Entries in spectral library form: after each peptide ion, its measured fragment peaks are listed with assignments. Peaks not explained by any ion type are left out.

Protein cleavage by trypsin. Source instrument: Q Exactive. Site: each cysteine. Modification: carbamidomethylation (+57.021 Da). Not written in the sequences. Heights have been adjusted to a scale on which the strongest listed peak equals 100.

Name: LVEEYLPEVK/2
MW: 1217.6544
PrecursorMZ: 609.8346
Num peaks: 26
86.097 68 immonium L/I
102.056 2 immonium E
129.102 8 y1-H2O+
136.076 25 immonium Y
147.113 2 y1+
185.165 100 a2+
201.124 2 internal VE-CO
213.160 34 b2+
227.102 7 internal PE
229.118 3 internal VE
241.082 3 internal EE-H2O
246.181 13 y2+
259.093 5 internal EE
277.155 2 internal YL
326.170 9 internal PEV
342.201 2 b3+
422.158 5 internal EEY
472.277 56 y4+
535.240 2 internal EEYL
585.358 9 y5+
748.422 12 y6+
859.458 2 y7-H2O+
877.470 9 y7+
988.487 2 y8-H2O+
1006.511 28 y8+
1105.571 3 y9+
Est. probability: 99%

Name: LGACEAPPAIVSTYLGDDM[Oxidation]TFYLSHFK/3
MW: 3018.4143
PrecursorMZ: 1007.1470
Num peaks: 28
171.113 17 b2+
242.150 12 b3+
266.150 27 internal APP
289.097 11 internal GAC
294.182 14 y2+
361.118 39 internal ACE
379.236 49 internal PPAI
402.180 9 b4+
431.240 11 y3+
478.301 34 internal PPAIV
518.271 29 y4+
574.264 10 a6+
602.260 26 b6+
631.359 17 y5+
794.415 12 y6+
867.401 28 b9+
868.405 29 b9+ isotope
980.483 35 b10+
1079.561 12 b11+
1177.588 27 y21-CH4SO++
1178.093 62 y21-CH4SO++ isotope
1209.587 41 y21++
1210.096 100 y21++ isotope
1304.605 15 y10+
1412.649 14 y12-CH4SO+
1413.648 16 y12-CH4SO+ isotope
1476.671 51 y12+
1525.731 15 y13-CH4SO+
Est. probability: 99%

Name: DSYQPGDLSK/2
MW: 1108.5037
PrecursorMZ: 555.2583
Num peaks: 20
155.081 4 internal PG
173.128 3 internal LS-CO
175.071 10 a2+
183.113 3 internal LS-H2O
201.124 5 internal LS
203.066 11 b2+
234.145 12 y2+
270.109 26 internal PGD
292.130 19 internal YQ
347.229 6 y3+
348.120 19 b3-H2O+
383.193 11 internal PGDL
462.258 5 y4+
470.225 5 internal PGDLS
519.279 11 y5+
598.320 4 y6-H2O+
616.331 100 y6+
726.380 4 y7-H2O+
727.358 23 y7-NH3+
907.450 5 y8+
Est. probability: 99%

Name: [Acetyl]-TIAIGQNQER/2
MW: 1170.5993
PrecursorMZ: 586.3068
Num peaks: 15
86.097 84 immonium L/I
157.133 16 internal IA-CO
175.119 14 y1+
185.128 5 internal IA
186.087 5 internal GQ
239.139 70 b2-H2O+
257.150 64 b2+
304.160 4 y2+
328.186 91 b3+
432.223 6 y3+
546.261 6 y4+
714.322 6 y6-NH3+
731.341 100 y6+
844.419 33 y7+
915.459 19 y8+
Est. probability: 99%